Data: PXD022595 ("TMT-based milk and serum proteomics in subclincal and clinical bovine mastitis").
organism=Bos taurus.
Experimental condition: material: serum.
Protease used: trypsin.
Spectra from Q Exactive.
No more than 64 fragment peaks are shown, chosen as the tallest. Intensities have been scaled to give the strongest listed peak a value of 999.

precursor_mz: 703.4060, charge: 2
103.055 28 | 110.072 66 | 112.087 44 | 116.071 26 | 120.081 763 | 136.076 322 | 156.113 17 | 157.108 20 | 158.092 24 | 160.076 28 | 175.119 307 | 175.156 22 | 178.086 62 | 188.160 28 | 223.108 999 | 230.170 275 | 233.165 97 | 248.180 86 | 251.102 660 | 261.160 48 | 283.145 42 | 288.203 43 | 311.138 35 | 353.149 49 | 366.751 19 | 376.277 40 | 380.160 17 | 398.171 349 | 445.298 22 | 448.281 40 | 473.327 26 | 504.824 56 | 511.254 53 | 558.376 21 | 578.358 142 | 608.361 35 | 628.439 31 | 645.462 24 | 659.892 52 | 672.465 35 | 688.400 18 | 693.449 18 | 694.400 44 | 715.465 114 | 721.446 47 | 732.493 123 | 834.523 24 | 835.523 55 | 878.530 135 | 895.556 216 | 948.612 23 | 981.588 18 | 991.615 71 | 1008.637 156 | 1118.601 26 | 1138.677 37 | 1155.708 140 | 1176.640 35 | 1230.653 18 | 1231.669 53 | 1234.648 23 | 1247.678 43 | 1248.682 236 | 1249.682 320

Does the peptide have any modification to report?
Yes, it is modified: a TMT 6/10/11-plex tag on K7.

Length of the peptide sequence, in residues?
9 residues.

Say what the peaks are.
175.119 → y1 +R
288.203 → y2 +L
645.462 → y3 +K[TMT6plex]
732.493 → y4 +S
366.751 → y4(2+)
895.556 → y5 +Y
448.281 → y5(2+)
1008.637 → y6 +L
504.824 → y6(2+)
1155.708 → y7 +F
578.358 → y7(2+)
659.892 → y8(2+) +Y
251.102 → b2 +SY
398.171 → b3 +F
511.254 → b4 +L
1118.601 → b7 +YSK[TMT6plex]
157.108 → y1-H2O
158.092 → y1-NH3
628.439 → y3-NH3
715.465 → y4-NH3
878.530 → y5-NH3
991.615 → y6-NH3
1138.677 → y7-NH3
380.160 → b3-H2O
223.108 → a2
694.400 → precursor-H2O(2+)
233.165 → internal-FL-CO
261.160 → internal-FL
283.145 → internal-YF-CO
311.138 → internal-YF
445.298 → internal-SK[TMT6plex]
608.361 → internal-YSK[TMT6plex]
721.446 → internal-LYSK[TMT6plex]
112.087 → immonium R-NH3
120.081 → immonium F
136.076 → immonium Y
230.170 → whole tag

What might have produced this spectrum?
SYFLYSK[TMT6plex]LR (secure)

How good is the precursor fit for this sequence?
Taking 703.4057 as the calculated m/z, the error equals +0.4 ppm.

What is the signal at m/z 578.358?
The peak at m/z 578.358 belongs to y7(2+), i.e. the last 7 residues (FLYSKLR), charge 2+.

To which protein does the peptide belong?
Ig-like domain-containing protein (A0A3Q1M3L6), residues 311 to 319; number of other genes with the same peptide: 2.

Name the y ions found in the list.
y1, y2, y3, y4, y5, y6, y7 and y8.